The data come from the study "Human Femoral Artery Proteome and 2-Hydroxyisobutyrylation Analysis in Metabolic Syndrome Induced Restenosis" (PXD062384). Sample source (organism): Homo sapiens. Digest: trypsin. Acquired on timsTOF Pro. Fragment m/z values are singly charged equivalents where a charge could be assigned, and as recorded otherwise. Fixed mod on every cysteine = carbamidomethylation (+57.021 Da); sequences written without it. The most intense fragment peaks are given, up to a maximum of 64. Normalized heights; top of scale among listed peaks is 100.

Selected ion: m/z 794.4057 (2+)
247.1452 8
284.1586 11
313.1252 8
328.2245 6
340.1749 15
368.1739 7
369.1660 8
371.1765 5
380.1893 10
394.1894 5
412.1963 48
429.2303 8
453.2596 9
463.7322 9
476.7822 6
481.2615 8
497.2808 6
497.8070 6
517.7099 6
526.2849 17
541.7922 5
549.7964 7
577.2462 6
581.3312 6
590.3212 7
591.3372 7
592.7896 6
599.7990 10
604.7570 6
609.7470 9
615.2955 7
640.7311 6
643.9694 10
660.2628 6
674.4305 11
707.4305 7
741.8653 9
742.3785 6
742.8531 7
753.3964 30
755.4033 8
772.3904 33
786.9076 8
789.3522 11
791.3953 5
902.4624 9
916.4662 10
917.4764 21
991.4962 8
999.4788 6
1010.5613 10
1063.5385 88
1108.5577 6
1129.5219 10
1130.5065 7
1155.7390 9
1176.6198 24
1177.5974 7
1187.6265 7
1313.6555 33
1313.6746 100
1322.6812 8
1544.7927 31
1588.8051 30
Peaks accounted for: 247.1452 a2; 394.1894 b3-H2O; 412.1963 b3; 753.3964 y7; 916.4662 y8; 1063.5385 y9; 1129.5219 b8; 1176.6198 y10; 1313.6555 b10; 1313.6746 y11
ID: [+26.0157]-TFHIFYYMIAGAK, high, 85%
Modifications: an acetaldehyde adduct on the N-terminus
Error: +0.8 ppm
Matched intensity: 41%
From protein: Myosin-11 (MYH11, P35749)
Protein positions: 280-292
Taxon: Homo sapiens
Neutral mass: 1586.797 Da
Residues the ladder does not order: T1-F2, Y7-M8, I9-A10, G11-K13